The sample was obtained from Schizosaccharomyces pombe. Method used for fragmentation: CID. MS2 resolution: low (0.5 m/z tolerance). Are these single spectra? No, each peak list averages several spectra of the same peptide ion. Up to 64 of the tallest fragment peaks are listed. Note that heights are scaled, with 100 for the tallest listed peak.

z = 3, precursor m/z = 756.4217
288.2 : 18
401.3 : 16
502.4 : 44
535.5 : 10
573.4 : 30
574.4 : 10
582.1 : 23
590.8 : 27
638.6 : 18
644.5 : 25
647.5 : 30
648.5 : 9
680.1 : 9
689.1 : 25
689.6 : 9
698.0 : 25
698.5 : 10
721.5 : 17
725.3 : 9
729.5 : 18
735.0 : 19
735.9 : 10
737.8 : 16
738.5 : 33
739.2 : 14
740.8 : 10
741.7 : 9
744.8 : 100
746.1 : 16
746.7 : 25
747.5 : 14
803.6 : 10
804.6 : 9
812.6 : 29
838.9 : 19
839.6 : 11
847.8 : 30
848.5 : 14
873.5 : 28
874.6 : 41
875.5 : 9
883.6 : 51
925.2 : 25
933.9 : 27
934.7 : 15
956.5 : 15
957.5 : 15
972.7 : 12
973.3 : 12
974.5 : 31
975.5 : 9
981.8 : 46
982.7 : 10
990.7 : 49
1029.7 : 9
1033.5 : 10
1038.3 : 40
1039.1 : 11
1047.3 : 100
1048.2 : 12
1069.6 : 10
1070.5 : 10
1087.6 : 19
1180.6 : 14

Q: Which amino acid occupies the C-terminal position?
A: The residue is arginine (R).

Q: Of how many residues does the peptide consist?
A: Residues: 20.

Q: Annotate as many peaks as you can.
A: b19(2+) 1047.3, b16(2+) 883.6, b18(2+) 990.7, y4 502.4, b16-18(2+) 874.6, b19-18(2+) 1038.3, y9 974.5, b11(2+) 647.5, y5 573.4, b14(2+) 812.6, y8 873.5, b10(2+) 590.8, b12(2+) 698.0, b17-18(2+) 925.2, b12-18(2+) 689.1, y6 644.5, y10 1087.6, y2 288.2, y3 401.3, b13-18(2+) 746.1, y9-18 956.5, b10 1180.6, b14-18(2+) 803.6, y5 13C 574.4, y9 13C 975.5

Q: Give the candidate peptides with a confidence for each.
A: IVVNHLQQTFLTNDAATIIR
Reliability: 0.99

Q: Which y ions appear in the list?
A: y2, y3, y4, y5, y6, y8, y9 and y10.

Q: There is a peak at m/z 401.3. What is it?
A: The peak at m/z 401.3 is assigned to y3, which represents the last 3 residues (IIR), charge 1+.

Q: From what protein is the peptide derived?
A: Probable T-complex protein 1 subunit theta (cct8, P78921), residues 54 to 73.

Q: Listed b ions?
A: b10, b11, b12, b14, b16, b18 and b19.